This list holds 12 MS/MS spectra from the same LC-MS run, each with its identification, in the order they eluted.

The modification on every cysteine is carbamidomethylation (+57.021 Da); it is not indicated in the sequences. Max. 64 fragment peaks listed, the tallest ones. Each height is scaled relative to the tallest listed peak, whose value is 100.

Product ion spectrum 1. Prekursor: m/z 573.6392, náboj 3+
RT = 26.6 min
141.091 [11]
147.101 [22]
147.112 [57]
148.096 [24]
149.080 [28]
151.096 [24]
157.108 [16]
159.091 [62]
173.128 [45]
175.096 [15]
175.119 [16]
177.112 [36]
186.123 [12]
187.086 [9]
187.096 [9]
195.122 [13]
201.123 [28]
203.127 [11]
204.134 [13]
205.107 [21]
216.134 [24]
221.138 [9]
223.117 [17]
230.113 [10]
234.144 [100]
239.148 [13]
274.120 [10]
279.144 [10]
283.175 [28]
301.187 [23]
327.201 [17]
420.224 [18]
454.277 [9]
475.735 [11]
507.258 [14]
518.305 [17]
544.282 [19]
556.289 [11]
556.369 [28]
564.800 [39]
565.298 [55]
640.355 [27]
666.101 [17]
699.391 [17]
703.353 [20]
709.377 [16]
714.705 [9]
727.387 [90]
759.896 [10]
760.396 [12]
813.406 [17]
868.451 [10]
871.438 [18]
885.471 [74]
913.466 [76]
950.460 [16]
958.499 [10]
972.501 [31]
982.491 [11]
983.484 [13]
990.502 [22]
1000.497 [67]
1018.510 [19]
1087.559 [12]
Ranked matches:
1) SLIADGLVHGIHQACK [90%]
Modifications: only the fixed ones | Intensity explained: 14%
Annotation:
147.11	y(1)
813.41	y(7)
950.46	y(8)
475.74	y(8)++
703.35	y(13)++
759.90	y(14)++
201.12	b(2)
173.13	a(2)
760.40	y(14)++ iso1
Probable second peptide in the scan: RPLSWSWSK [z=2] - y(2) 234.14, y(3) 420.22, b(4) 454.28, y(4) 507.26, b(5) 640.36, b(6) 727.39, b(7) 913.47, y(8) 990.50, b(8) 1000.50

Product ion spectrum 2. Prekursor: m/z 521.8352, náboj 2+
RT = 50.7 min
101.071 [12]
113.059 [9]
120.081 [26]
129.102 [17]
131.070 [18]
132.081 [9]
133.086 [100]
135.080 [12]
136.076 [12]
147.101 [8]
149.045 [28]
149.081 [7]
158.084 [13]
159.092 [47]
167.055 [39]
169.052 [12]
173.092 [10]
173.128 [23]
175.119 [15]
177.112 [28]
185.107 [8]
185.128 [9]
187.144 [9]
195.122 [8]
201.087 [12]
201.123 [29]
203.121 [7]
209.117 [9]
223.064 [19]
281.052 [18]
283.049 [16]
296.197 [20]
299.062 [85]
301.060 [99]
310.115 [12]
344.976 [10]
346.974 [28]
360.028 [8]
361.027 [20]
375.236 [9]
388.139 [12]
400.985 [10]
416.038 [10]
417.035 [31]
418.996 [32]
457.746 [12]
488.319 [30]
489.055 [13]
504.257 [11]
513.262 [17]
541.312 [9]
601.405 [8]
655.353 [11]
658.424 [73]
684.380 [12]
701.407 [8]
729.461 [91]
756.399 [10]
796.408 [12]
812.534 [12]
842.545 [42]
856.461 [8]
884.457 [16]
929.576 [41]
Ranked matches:
1) ISIAGIIISR [99%]
Modifications: none | Intensity explained: 27%
Annotation:
175.12	y(1)
375.24	y(3)
488.32	y(4)
601.41	y(5)
658.42	y(6)
729.46	y(7)
842.55	y(8)
929.58	y(9)
201.12	b(2)
296.20	b(3)-H2O
173.13	a(2)

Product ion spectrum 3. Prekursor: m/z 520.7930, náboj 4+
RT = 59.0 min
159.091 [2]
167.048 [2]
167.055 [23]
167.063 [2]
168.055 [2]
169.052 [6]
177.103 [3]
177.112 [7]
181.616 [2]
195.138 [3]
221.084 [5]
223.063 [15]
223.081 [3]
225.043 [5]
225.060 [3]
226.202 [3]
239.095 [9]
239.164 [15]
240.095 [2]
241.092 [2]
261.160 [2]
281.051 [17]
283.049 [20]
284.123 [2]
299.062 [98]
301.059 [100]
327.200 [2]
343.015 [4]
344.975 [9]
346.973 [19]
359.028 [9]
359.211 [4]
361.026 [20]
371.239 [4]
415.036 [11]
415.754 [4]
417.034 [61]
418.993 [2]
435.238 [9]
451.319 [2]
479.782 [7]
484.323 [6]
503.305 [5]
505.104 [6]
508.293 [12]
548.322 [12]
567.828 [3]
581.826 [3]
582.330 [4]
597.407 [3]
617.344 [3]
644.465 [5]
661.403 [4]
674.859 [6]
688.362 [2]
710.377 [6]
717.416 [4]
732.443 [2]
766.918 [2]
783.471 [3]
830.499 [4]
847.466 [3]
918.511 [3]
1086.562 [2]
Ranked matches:
1) HRPVGIGIQGFADALILM[Oxidation]R [90%]
Modifications: oxidation on M18 | Intensity explained: 17%
Annotation:
435.24	y(3)
548.32	y(4)
661.40	y(5)
732.44	y(6)
847.47	y(7)
918.51	y(8)
717.42	b(7)
359.21	b(7)++
830.50	b(8)
415.75	b(8)++
479.78	b(9)++
508.29	b(10)++
581.83	b(11)++
617.34	b(12)++
674.86	b(13)++
710.38	b(14)++
766.92	b(15)++
371.24	y(3)-CH4SO
484.32	y(4)-CH4SO
597.41	y(5)-CH4SO
783.47	y(7)-CH4SO
582.33	b(11)++ iso1

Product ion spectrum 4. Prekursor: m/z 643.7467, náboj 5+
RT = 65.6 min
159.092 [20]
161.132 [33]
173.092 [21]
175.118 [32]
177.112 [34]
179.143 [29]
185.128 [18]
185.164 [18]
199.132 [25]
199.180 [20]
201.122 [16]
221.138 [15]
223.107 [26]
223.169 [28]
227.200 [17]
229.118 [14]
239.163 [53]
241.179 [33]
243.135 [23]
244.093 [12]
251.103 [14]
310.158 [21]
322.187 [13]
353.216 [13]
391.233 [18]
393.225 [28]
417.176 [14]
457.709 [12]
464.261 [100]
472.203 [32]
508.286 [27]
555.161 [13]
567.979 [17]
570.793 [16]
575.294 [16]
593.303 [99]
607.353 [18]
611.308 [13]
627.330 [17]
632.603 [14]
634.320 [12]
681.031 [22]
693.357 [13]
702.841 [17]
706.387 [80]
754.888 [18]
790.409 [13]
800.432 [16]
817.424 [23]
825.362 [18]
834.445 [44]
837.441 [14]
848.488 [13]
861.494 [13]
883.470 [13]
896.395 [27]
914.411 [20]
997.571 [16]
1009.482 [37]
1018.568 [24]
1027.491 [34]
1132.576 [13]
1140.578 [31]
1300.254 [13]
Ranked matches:
1) EQWRADGALLLMEAKKENIALQLEAAFR [90%]
Modifications: none | Intensity explained: 48%
Annotation:
175.12	y(1)
322.19	y(2)
393.23	y(3)
464.26	y(4)
593.30	y(5)
706.39	y(6)
834.45	y(7)
1018.57	y(9)
914.41	b(8)
457.71	b(8)++
1027.49	b(9)
1140.58	b(10)
570.79	b(10)++
627.33	b(11)++
575.29	y(5)-H2O
817.42	y(7)-NH3
825.36	b(7)-H2O
896.40	b(8)-H2O
1009.48	b(9)-H2O
185.13	internal AL
243.14	internal LE
244.09	internal EN
159.09	imm W

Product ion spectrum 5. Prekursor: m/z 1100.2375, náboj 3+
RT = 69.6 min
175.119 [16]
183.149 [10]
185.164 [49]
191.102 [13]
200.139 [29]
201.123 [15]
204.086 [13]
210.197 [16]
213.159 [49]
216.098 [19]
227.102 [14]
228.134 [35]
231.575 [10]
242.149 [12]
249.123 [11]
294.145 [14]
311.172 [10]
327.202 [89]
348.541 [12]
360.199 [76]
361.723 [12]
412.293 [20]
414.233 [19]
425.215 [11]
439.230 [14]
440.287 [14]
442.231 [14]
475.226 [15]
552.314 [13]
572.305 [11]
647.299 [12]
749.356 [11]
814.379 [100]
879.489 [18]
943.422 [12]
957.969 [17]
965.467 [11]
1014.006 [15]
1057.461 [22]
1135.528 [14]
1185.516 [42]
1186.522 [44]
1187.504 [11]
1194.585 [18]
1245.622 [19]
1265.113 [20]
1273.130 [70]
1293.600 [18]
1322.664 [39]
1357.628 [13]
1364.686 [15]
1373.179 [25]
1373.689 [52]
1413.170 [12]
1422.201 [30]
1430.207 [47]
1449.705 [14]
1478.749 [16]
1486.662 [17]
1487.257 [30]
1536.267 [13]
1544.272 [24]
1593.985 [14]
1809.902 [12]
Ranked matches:
1) VININTVGTFNVIRLSAGLMGANEPNQDGQR [99%]
Modifications: none | Intensity explained: 64%
Annotation:
175.12	y(1)
360.20	y(3)
475.23	y(4)
814.38	y(7)
943.42	y(8)
1057.46	y(9)
1185.52	y(11)
1486.66	y(14)
1014.01	y(19)++
1273.13	y(24)++
1322.66	y(25)++
1373.18	y(26)++
1430.21	y(27)++
213.16	b(2)
327.20	b(3)
440.29	b(4)
1364.69	y(26)-NH3++
185.16	a(2)
412.29	a(4)
200.14	internal IN-CO
201.12	internal TV
216.10	internal NT
227.10	internal EP
228.13	internal IN
242.15	internal AGL
249.12	internal TF
1186.52	y(11) iso1
1373.69	y(26)++ iso1

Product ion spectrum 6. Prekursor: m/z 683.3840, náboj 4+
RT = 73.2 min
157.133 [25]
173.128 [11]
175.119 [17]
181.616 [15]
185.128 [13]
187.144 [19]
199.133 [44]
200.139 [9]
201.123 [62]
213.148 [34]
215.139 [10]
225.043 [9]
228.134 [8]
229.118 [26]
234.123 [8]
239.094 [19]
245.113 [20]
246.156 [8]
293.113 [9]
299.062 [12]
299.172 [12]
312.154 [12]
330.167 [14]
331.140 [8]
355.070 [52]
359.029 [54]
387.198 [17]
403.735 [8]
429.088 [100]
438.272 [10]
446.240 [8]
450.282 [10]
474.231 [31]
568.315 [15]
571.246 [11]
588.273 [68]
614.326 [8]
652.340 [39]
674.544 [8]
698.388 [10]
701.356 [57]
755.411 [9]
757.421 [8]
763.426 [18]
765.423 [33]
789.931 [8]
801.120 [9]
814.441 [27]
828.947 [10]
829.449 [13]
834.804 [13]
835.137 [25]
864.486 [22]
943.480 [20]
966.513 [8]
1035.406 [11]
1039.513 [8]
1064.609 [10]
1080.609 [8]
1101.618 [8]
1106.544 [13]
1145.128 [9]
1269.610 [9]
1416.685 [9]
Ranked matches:
1) DLTLQEVQQRIKDVSLVLSDFKR [90%]
Modifications: none | Intensity explained: 26%
Annotation:
175.12	y(1)
450.28	y(3)
652.34	y(5)
765.42	y(6)
864.49	y(7)
1064.61	y(9)
1080.61	y(18)++
763.43	y(19)+++
801.12	y(20)+++
834.80	y(21)+++
229.12	b(2)
330.17	b(3)
312.15	b(3)-H2O
201.12	a(2)
835.14	y(21)+++ iso1

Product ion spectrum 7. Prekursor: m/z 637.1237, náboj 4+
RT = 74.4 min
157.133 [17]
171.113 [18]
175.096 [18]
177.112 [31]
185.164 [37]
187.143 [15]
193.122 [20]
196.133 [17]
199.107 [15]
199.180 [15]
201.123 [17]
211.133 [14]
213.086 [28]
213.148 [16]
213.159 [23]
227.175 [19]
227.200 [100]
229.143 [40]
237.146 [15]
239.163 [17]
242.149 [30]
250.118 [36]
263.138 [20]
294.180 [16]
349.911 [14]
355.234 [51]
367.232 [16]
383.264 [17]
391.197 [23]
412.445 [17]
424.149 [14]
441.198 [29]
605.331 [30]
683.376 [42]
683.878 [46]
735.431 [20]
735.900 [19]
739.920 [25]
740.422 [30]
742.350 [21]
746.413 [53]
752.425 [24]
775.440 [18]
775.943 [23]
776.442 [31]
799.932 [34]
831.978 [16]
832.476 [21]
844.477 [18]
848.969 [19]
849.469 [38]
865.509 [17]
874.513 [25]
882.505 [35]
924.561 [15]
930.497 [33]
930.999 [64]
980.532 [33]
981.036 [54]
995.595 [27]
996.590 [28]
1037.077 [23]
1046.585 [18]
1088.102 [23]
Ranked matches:
1) VLTAAGGLSLLALGVYTAKGATGVVSR [90%]
Modifications: none | Intensity explained: 35%
Annotation:
746.41	y(8)
874.51	y(9)
1046.59	y(11)
605.33	y(12)++
683.38	y(14)++
739.92	y(15)++
775.44	y(16)++
831.98	y(17)++
213.16	b(2)
1037.08	y(22)-NH3++
367.23	b(4)-H2O
752.43	b(9)-H2O
865.51	b(10)-H2O
185.16	a(2)
242.15	internal ALG
355.23	internal LALG
683.88	y(14)++ iso1
740.42	y(15)++ iso1
775.94	y(16)++ iso1
776.44	y(16)++ iso2
832.48	y(17)++ iso1

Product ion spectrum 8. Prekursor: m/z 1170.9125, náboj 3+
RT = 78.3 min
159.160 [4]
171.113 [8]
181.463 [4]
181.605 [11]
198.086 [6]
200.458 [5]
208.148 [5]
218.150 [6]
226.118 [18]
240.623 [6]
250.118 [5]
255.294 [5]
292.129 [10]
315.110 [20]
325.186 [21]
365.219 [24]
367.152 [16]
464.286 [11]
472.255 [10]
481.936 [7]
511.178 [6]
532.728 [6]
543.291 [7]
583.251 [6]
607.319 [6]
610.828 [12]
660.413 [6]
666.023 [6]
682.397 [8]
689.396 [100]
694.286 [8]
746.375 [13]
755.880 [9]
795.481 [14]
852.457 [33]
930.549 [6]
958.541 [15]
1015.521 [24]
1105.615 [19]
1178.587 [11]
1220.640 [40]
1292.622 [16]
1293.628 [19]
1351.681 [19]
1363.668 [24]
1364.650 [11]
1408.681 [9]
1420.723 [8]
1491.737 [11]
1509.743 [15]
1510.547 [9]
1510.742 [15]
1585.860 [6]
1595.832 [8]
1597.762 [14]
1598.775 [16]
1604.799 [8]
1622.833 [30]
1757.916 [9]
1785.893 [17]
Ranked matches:
1) AVINQRLYFDMGTLYQSFANYYYPQVFAK [99%]
Modifications: none | Intensity explained: 75%
Annotation:
218.15	y(2)
365.22	y(3)
464.29	y(4)
689.40	y(6)
852.46	y(7)
1015.52	y(8)
1178.59	y(9)
1292.62	y(10)
1363.67	y(11)
1510.74	y(12)
755.88	y(12)++
1597.76	y(13)
171.11	b(2)
682.40	b(6)
795.48	b(7)
958.54	b(8)
1105.62	b(9)
1220.64	b(10)
610.83	b(10)++
1351.68	b(11)
1509.74	b(13)
1622.83	b(14)
1785.89	b(15)
1491.74	b(13)-H2O
746.38	b(13)-H2O++
930.55	a(8)
226.12	internal PQ
292.13	internal YQ
325.19	internal PQV
472.26	internal PQVF
543.29	internal PQVFA
1293.63	y(10) iso1
1598.78	y(13) iso1

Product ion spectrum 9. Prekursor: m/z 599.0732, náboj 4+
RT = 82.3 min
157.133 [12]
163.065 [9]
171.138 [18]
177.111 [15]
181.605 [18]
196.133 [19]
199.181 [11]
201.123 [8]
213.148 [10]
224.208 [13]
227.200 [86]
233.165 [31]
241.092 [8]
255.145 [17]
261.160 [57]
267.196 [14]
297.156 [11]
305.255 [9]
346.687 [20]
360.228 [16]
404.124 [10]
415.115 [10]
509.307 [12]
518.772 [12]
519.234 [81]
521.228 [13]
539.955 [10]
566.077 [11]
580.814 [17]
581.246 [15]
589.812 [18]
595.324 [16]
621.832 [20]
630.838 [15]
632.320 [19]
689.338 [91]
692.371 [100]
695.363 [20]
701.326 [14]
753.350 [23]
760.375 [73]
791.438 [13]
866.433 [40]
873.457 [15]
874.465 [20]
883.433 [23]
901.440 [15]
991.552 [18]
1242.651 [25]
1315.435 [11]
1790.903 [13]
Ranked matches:
1) IFVPKDSCLVTFLLAGISCPR [90%]
Modifications: only the fixed ones | Intensity explained: 43%
Annotation:
519.23	y(4)
632.32	y(5)
689.34	y(6)
760.38	y(7)
873.46	y(8)
261.16	b(2)
360.23	b(3)
630.84	b(11)++
255.15	y(2)-NH3
1790.90	y(16)-H2O
1242.65	b(11)-H2O
621.83	b(11)-H2O++
695.36	b(12)-H2O++
233.17	a(2)
201.12	internal VT
701.33	internal PKDSCL

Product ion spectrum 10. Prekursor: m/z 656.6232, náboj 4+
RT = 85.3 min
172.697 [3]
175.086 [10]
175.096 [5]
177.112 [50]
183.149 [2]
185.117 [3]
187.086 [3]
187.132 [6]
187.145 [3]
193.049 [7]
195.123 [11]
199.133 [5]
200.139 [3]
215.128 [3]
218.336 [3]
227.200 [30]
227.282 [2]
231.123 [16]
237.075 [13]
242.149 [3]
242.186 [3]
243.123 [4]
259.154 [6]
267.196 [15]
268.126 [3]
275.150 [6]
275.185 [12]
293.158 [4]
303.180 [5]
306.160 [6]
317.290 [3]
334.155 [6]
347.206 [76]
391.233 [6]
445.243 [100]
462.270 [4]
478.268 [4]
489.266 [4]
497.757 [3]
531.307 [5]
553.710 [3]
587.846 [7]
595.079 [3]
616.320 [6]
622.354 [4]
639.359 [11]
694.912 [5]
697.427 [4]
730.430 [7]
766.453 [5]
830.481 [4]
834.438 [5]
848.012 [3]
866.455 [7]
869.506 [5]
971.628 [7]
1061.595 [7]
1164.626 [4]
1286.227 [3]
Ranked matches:
1) FWGLKYAVGAAATILKVDQIIM[Oxidation]AK [90%]
Modifications: oxidation on M22 | Intensity explained: 16%
Annotation:
478.27	y(4)
834.44	y(7)
1061.60	y(9)
531.31	y(9)++
587.85	y(10)++
694.91	y(12)++
730.43	y(13)++
334.16	b(2)
866.46	b(7)
1164.63	b(11)
200.14	y(2)-H2O
231.12	y(4)-NH3++
869.51	y(8)-CH4SO
306.16	a(2)

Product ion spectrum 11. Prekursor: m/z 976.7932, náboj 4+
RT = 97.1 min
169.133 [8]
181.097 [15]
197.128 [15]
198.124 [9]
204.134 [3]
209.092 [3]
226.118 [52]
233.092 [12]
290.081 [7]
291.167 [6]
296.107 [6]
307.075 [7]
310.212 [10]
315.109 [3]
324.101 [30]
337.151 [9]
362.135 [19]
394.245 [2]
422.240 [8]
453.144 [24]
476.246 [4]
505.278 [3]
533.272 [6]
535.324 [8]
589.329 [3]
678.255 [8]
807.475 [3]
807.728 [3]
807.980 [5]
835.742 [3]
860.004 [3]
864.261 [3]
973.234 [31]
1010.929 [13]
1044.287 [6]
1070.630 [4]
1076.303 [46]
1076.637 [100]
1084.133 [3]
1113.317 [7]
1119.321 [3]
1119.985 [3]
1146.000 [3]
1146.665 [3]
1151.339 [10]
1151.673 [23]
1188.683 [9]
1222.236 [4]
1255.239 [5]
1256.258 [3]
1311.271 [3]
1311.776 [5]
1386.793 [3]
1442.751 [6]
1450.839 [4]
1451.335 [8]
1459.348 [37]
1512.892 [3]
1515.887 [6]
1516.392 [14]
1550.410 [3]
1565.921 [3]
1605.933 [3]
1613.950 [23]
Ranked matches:
1) YCEPQPVLPQALLVENRILASSIQRVVIQLGQSGK [90%]
Modifications: only the fixed ones | Intensity explained: 63%
Annotation:
204.13	y(2)
291.17	y(3)
476.25	y(5)
589.33	y(6)
1512.89	y(14)
1084.13	y(20)++
1311.27	y(24)++
1459.35	y(27)++
973.23	y(27)+++
1515.89	y(28)++
1010.93	y(28)+++
1613.95	y(30)++
1076.30	y(30)+++
1151.34	y(32)+++
324.10	b(2)
453.14	b(3)
678.26	b(5)
1450.84	y(27)-NH3++
296.11	a(2)
310.21	internal PVL
422.24	internal PQPV
535.32	internal PQPVL
1076.64	y(30)+++ iso1
1151.67	y(32)+++ iso1
1311.78	y(24)++ iso1
1451.34	y(27)-NH3++ iso1
1516.39	y(28)++ iso1

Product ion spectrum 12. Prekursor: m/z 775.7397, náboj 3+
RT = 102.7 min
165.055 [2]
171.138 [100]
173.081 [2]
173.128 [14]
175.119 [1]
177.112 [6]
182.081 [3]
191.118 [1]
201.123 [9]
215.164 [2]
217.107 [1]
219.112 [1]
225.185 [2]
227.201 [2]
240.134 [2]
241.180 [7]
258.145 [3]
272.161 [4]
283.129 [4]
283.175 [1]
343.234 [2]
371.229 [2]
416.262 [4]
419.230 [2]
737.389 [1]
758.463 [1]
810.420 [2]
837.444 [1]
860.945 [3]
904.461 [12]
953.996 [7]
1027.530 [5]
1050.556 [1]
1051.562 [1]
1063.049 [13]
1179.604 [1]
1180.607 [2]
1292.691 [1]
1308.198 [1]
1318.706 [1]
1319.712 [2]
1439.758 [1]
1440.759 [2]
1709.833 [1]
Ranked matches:
1) TVAFVSTFATFFTRAFDQIR [90%]
Modifications: none | Intensity explained: 32%
Annotation:
175.12	y(1)
416.26	y(3)
810.42	y(13)++
860.95	y(14)++
904.46	y(15)++
954.00	y(16)++
1027.53	y(17)++
1063.05	y(18)++
201.12	b(2)
272.16	b(3)
419.23	b(4)
173.13	a(2)

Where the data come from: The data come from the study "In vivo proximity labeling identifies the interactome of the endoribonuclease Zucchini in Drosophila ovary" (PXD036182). The sample originates from Drosophila melanogaster. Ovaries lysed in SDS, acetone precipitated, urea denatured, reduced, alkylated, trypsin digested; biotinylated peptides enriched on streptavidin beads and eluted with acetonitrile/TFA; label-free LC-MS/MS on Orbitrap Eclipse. Digestion enzyme: trypsin. Instrument and fragmentation method: Orbitrap Eclipse, HCD.